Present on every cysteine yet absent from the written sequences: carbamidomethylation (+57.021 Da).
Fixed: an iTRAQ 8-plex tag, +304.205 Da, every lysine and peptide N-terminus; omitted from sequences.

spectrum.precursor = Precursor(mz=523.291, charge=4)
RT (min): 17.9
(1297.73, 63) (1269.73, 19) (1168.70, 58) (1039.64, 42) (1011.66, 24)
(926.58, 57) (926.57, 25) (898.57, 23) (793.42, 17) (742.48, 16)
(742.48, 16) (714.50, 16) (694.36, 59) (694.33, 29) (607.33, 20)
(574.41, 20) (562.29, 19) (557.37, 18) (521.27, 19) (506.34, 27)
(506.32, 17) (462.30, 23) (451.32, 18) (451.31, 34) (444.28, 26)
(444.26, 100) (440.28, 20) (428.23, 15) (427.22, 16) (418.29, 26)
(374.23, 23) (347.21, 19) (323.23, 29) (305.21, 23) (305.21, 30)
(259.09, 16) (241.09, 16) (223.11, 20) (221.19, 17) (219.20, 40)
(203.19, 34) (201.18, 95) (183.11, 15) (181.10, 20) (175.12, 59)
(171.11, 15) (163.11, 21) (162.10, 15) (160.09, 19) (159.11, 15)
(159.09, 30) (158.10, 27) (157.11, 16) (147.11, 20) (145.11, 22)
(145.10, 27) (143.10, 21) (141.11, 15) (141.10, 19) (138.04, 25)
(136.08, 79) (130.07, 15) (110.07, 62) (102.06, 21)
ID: LRPAPSLEEVSYPTAR
Estimated confidence: 0.99
Elemental formula: C86[13C]7H152N25[15N]O28
Precursor neutral mass: 2089.135 Da
Order not fixed by the main ion series: P3-A4, P5-S6, T14-A15
Peak identities: immonium Y 136.08; y1-17 158.10; y1 175.12; intact tag 305.21; y3 347.21; b1 418.29; y4-17 427.22; y4 444.26; b2-17 557.37; b2 574.41; y5 607.33; y6 694.36; b4 742.48; y7 793.42; b6 926.58; b7 1039.64; b8 1168.70; b9 1297.73

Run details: Sample from Arachis hypogaea. Sample details: run type: fraction series; material: shell; extract: high-pH reversed-phase peptide fraction; itraq channels: mixed treatment conditions. The protease used was trypsin. Spectra from TripleTOF 5600.